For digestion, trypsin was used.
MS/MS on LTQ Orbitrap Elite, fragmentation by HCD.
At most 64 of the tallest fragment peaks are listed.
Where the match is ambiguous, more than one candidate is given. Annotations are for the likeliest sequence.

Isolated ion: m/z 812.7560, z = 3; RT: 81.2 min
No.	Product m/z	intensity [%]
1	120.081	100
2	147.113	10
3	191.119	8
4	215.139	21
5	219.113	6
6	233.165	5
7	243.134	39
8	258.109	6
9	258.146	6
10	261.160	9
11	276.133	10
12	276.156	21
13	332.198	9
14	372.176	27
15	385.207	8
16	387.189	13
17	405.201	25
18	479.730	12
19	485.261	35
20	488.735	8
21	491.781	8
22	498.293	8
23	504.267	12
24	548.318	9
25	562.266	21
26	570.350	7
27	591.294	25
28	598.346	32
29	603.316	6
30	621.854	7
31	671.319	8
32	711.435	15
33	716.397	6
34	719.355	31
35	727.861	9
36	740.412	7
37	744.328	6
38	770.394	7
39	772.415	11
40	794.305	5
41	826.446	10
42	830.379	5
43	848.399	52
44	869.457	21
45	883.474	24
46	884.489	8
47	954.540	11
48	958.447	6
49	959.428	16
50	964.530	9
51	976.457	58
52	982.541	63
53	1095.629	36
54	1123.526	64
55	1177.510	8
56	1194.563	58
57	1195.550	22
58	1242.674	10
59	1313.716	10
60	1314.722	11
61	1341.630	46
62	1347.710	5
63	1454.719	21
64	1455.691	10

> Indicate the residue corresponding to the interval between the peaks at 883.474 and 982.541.
The distance between the peaks is 99.067, which fits the residue mass of valine (V), 99.068.

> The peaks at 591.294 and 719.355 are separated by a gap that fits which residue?
A difference of 128.061 is observed; it matches glutamine (Q), residue mass 128.059.

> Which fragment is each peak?
| m/z | ion |
|---|---|
| 120.081 | immonium F |
| 147.113 | y1 |
| 191.119 | int FA-28 |
| 215.139 | a2 |
| 219.113 | int FA |
| 233.165 | int LF-28 |
| 243.134 | b2 |
| 258.109 | int QE |
| 258.146 | y2-18 |
| 261.160 | int LF |
| 276.133 | int FQ |
| 276.156 | y2 |
| 332.198 | int LFA |
| 372.176 | b3 |
| 385.207 | int LDGV |
| 387.189 | y3-18 |
| 405.201 | y3 |
| 479.730 | y8-18^2 |
| 485.261 | b4 |
| 488.735 | y8^2 |
| 504.267 | y4 |
| 562.266 | y9^2 |
| 570.350 | a5 |
| 591.294 | y5 |
| 598.346 | b5 |
| 671.319 | y11^2 |
| 711.435 | b6 |
| 719.355 | y6 |
| 727.861 | y12^2 |
| 848.399 | y7 |
| 883.474 | b8 |
| 958.447 | y8-18 |
| 959.428 | y8-17 |
| 964.530 | b9-18 |
| 976.457 | y8 |
| 982.541 | b9 |
| 1095.629 | b10 |
| 1123.526 | y9 |
| 1194.563 | y10 |
| 1341.630 | y11 |
| 1454.719 | y12 |

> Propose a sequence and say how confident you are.
LEELLLDGVLFAFQEQSVEEK
Conf.: confident
Alternative assignments: none

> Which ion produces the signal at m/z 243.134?
Peak m/z 243.134 -> b2: the first 2 residues (LE), charge 1+.